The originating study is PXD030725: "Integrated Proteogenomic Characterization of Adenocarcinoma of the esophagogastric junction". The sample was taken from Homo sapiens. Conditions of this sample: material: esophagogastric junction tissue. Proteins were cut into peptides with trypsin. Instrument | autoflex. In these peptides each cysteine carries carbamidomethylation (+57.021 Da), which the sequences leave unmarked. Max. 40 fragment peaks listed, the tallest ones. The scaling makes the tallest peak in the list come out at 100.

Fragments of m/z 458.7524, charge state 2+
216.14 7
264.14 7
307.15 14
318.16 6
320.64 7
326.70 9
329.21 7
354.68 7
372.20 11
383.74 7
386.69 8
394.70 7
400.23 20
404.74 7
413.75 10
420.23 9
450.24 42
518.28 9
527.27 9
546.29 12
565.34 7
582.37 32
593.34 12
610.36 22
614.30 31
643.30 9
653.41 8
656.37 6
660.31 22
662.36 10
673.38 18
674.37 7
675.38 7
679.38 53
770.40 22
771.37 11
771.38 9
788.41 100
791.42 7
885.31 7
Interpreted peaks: y2 = 307.15 | y3 = 420.23 | y5 = 673.38 | y6 = 788.41 | y6++ = 394.70 | b3 = 400.23 | b5 = 610.36 | b6 = 770.40 | y5-NH3 = 656.37 | y6-NH3 = 771.38 | b5-NH3 = 593.34 | a2 = 216.14 | a5 = 582.37 | precursor-NH3++ = 450.24 | internal-RPLC = 527.27
Putative IDs:
#1 KDRPLCK 98%
Matched intensity: 54%; Cleavages seen: 6 of 6; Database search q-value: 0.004; Neutral mass: 915.490 Da